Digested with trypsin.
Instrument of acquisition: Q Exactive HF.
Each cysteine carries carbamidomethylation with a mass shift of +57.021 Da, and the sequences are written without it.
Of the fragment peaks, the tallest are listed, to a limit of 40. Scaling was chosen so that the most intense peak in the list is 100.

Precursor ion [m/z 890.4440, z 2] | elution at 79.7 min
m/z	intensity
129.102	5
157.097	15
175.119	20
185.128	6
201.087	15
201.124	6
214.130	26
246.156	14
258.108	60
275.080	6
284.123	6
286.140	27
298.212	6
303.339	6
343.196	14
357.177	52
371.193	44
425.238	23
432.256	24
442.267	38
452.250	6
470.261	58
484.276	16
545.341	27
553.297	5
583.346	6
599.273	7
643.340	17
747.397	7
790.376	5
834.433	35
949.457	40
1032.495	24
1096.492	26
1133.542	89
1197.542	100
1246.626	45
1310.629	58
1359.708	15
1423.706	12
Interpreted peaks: 129.10: a2; 157.10: b2; 175.12: y1; 185.13: int(AL); 201.09: int(EA); 201.12: int(IS); 246.16: y2; 258.11: int(GEA); 286.14: b3; 298.21: int(ALI); 357.18: b4; 371.19: int(GEAL); 432.26: y4; 442.27: a5; 452.25: b5-H2O; 470.26: b5; 545.34: y5; 583.35: b6; 599.27: y11 2+; 643.34: y6-NH3; 747.40: y7; 834.43: y8; 949.46: y9; 1032.50: y10-CH4SO; 1096.49: y10; 1133.54: y11-CH4SO; 1197.54: y11; 1246.63: y12-CH4SO; 1310.63: y12; 1359.71: y13-CH4SO; 1423.71: y13
Best hit: VGEALITM[+15.9949]DSSDISVAR (prob. 0.99)
Chemical formula: C73H126N20O29S; Precursor error: +0.8 ppm; Intensity explained: 89%; Bonds covered: 13 of 16; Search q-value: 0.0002; Observed mass: 1778.873 Da